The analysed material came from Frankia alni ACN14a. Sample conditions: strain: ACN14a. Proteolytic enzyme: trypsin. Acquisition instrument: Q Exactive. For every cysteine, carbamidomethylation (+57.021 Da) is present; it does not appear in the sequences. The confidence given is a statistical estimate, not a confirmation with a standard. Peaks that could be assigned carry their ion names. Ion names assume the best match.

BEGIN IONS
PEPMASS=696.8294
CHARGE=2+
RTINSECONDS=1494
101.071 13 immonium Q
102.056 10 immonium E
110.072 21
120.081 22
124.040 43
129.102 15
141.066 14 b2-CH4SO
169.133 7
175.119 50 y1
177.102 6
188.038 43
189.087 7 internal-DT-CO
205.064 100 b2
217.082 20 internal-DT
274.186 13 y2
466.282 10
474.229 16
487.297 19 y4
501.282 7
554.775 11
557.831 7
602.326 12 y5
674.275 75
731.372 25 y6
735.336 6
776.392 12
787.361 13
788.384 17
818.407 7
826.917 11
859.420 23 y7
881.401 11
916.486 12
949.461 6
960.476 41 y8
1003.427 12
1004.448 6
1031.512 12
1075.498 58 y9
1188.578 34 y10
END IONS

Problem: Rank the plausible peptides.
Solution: GM[+15.9949]IDTQEDNVVR, probability 90%

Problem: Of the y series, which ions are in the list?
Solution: y1, y2, y4, y5, y6, y7, y8, y9 and y10.

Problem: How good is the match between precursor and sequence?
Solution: Calc. m/z 696.8248, error +6.6 ppm.